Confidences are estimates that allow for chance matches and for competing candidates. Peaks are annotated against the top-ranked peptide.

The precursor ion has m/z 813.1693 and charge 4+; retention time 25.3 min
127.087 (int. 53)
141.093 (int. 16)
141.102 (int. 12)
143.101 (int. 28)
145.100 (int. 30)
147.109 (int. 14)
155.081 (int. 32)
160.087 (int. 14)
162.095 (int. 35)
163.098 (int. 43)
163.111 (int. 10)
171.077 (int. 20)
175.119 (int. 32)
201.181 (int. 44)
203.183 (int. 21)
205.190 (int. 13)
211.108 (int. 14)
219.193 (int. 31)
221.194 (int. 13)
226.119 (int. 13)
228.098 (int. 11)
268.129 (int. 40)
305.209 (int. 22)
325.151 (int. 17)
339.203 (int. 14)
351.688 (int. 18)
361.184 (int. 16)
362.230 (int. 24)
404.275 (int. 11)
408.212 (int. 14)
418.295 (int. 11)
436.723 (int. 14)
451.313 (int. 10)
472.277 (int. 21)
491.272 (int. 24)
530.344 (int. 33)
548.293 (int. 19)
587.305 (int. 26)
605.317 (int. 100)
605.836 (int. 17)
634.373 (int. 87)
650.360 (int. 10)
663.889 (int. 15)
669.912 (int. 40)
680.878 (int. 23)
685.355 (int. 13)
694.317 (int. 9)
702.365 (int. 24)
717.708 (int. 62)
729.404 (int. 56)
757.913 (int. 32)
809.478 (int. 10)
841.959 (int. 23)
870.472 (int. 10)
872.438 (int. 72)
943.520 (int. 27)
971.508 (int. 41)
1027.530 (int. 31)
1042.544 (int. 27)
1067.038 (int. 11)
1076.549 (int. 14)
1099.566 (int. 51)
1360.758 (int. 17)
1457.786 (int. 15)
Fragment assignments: 127.087 = int. GP-CO; 155.081 = int. GP; 171.077 = int. P(ox)G; 175.119 = y1; 211.108 = int. PP(ox); 226.119 = int. AGP; 228.098 = int. P(ox)GG; 268.129 = int. GPP(ox); 305.209 = intact tag; 325.151 = int. GGPP(ox); 361.184 = y3; 362.230 = b1; 491.272 = b2; 548.293 = b3; 587.305 = b4-H2O; 605.317 = b4; 680.878 = y10++; 685.355 = y19+++; 702.365 = b5; 717.708 = y20+++; 729.404 = y11++; 757.913 = y12++; 841.959 = y14++; 870.472 = y15++; 872.438 = b7; 971.508 = b8; 1027.530 = y19++; 1042.544 = b9; 1067.038 = y20-H2O++; 1099.566 = b10; 1360.758 = y10; 1457.786 = y11
Suggested sequence: (itraq8)-GEGGPP(ox)GVAGPP(ox)GGSGPAGPP(ox)GP(ox)QGVK(itraq8)GER (0.70)

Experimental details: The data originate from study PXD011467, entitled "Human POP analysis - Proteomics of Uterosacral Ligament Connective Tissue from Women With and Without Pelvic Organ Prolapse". The specimen is from Homo sapiens. Recorded for this sample: material: uterosacral ligament connective tissue. Digestion enzyme: trypsin. MS/MS acquired on Q Exactive.